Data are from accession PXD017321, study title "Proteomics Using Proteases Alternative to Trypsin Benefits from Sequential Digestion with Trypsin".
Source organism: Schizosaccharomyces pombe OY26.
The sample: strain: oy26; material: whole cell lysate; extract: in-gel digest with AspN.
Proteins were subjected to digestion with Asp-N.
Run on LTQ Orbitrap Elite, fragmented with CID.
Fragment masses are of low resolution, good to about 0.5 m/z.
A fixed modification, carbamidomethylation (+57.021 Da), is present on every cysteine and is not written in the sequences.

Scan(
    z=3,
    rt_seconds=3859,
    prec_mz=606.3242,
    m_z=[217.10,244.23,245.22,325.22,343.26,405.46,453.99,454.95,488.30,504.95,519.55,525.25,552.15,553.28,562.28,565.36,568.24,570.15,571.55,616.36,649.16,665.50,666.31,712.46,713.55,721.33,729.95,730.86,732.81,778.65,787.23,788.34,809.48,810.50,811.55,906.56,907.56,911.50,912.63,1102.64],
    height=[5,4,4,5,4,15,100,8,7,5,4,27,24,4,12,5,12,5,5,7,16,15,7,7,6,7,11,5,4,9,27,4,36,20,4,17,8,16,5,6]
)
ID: DENEVKPVPPFKRVY
Posterior probability: 0.99
Modifications: none
Elemental formula: C84H129N21O24
Monoisotopic mass: 1815.9519 Da
Bond coverage: 10 of 14
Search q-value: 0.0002
Organism: Schizosaccharomyces pombe
Precursor neutral mass: 1815.951 Da
Annotation: a2 = 217.10, b2 = 245.22, y6 2+ = 405.46, y7 2+ = 453.99, b4 = 488.30, b9 2+ = 504.95, y13 3+ = 525.25, y9 2+ = 552.15, y4 = 565.36, y14 3+ = 568.24, b5-NH3 = 570.15, y10 2+ = 616.36, y11 2+ = 665.50, y5 = 712.46, y12 2+ = 729.95, y13 2+ = 787.23, y6 = 809.48, y6 M+1 = 810.50, y7 = 906.56, y7 M+1 = 907.56, b8 = 911.50, b8 M+1 = 912.63, y9 = 1102.64